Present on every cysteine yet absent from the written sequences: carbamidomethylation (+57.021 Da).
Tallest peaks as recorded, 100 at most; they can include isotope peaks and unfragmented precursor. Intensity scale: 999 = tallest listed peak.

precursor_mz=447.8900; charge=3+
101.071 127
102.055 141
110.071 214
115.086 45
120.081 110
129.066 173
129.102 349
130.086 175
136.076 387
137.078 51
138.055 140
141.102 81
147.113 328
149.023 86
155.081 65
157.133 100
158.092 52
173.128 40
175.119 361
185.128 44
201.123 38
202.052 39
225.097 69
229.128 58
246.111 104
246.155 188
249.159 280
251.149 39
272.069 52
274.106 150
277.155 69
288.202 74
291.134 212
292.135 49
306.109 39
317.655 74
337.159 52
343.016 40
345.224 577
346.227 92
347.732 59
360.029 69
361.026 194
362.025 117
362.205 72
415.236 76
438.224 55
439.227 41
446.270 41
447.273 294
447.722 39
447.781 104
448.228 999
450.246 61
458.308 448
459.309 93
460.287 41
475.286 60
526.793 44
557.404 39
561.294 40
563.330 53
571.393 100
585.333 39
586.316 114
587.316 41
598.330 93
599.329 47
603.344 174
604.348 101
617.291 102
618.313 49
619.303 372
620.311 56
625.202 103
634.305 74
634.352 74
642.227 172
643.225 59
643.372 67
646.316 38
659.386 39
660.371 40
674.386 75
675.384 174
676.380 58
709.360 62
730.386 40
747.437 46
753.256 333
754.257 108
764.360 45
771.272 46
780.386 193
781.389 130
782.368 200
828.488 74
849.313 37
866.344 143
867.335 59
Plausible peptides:
  ECSHEQLLVAR, near certain
Elemental formula: C55H92N18O19S; Calculated monoisotopic mass: 1340.6507 Da; Error: -1.9 ppm; Share of listed intensity explained: 28%; Bond coverage: 7 of 10; Observed mass: 1340.648 Da
Identified fragments: 345.224: y3, 458.308: y4, 175.119: y1, 753.256: b6-H2O, 110.071: imm(H), 246.155: y2, 866.344: b7-H2O, 102.055: a1, 101.071: imm(Q), 754.257: b6-H2O M+1, 625.202: b5-H2O, 571.393: y5, 459.309: y4 M+1, 346.227: y3 M+1, 828.488: y7, 867.335: b7-NH3, 229.128: y2-NH3, 158.092: y1-NH3, 272.069: b2-H2O, 771.272: b6, 526.793: y9²⁺

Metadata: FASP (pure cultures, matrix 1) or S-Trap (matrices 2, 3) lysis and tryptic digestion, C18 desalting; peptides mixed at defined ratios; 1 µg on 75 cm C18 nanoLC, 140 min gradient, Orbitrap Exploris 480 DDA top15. Proteolysis: trypsin. The instrument was Orbitrap Exploris 480, and the fragmentation method was HCD.